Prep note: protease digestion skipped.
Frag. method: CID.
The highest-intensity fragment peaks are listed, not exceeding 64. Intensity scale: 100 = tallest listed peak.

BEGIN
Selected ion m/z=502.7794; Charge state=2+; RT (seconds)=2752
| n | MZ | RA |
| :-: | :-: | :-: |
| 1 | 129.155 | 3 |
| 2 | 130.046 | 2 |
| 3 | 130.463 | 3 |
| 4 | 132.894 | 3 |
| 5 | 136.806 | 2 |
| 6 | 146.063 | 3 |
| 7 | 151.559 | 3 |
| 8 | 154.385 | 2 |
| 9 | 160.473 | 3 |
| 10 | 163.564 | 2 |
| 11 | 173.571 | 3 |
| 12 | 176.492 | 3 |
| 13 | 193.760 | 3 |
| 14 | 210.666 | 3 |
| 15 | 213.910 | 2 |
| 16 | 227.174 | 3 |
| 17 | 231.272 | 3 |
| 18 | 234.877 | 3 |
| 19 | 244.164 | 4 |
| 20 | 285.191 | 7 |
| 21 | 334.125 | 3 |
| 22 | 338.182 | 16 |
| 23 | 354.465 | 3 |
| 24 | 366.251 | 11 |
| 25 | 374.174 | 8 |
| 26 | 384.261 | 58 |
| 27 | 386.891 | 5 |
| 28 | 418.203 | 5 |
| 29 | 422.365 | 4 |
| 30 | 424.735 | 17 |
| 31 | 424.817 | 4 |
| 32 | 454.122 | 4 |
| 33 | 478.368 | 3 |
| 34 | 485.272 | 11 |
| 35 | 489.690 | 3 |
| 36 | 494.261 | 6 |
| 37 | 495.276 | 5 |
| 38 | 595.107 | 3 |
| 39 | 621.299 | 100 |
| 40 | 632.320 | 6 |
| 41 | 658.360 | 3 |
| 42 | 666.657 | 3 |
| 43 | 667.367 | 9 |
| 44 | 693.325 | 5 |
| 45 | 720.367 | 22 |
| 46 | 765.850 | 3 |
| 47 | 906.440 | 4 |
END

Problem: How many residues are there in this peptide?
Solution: Peptide length = 9 residues.

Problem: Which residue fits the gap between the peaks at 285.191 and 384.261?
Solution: A gap of 99.070 fits valine (V), residue mass 99.068.

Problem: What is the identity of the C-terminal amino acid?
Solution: That is arginine (R).

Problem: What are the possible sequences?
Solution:
  GVKVPGEYR (very likely)

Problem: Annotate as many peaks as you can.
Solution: b3 (285.191), y2 (338.182), b4-H2O (366.251), b4 (384.261), y7^2 (424.735), parent-NH3^2 (494.261), y5 (621.299), y6 (720.367)

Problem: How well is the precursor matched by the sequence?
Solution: That is an error of -0.8 ppm, since the calculated m/z is 502.7798.